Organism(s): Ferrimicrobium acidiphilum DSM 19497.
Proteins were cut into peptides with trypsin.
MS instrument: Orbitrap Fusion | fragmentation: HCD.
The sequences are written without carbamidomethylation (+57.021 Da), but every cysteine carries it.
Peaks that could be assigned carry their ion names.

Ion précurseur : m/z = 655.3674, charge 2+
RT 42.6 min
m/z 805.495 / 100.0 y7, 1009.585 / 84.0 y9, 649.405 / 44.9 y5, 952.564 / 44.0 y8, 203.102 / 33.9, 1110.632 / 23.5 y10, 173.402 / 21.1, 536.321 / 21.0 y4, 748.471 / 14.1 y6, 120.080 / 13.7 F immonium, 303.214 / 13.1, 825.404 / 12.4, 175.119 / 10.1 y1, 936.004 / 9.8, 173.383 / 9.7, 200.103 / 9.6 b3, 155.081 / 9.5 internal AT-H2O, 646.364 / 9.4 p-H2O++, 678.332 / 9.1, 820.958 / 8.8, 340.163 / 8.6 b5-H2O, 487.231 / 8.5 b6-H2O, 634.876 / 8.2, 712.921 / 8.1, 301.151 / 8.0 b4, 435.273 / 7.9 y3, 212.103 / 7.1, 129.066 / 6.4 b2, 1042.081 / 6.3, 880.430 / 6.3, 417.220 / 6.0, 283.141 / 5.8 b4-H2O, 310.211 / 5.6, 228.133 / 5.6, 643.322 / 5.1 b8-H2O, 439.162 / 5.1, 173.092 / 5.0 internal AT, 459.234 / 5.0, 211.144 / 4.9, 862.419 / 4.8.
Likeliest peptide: AGATGFGVLTFIR (prob. 99%)
Modified residues: none | Molecular formula: C61H96N16O16 | Calculated mass: 1308.7190 Da | Mass error: +0.9 ppm | Bond coverage: 10 of 12 | Protein: Probable cytosol aminopeptidase (pepA, A0A0D8FY16) | Taxon: Ferrimicrobium acidiphilum